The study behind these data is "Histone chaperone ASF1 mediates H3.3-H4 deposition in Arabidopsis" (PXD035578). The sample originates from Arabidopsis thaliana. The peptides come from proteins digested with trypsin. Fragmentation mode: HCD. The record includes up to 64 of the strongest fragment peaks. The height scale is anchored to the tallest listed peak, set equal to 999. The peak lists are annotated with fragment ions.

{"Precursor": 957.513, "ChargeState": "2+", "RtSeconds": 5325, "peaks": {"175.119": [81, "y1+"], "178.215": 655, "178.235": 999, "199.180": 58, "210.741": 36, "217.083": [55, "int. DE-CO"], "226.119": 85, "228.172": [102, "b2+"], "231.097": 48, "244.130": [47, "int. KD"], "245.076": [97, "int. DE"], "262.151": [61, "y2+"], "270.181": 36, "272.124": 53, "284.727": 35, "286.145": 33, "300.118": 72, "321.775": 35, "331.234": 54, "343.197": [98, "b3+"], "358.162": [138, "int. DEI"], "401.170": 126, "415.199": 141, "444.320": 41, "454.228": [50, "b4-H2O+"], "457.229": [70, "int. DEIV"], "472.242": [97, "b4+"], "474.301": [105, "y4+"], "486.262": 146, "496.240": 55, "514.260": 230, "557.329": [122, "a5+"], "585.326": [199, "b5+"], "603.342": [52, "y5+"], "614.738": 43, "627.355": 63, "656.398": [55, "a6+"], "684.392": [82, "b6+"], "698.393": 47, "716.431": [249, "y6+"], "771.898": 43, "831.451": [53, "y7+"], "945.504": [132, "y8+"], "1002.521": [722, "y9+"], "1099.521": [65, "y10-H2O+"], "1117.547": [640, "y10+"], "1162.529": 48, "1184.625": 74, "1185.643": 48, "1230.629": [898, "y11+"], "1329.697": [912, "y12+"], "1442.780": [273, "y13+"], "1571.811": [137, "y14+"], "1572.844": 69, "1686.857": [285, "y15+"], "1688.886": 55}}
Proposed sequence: VKDEIVLDGNDIELVSR, probability 0.99
Chemical formula: C82H140N22O30
Share of listed intensity explained: 63%
Bond coverage: 14 of 16
Observed mass: 1913.011 Da
Order taken from the database: V1-K2, L14-V15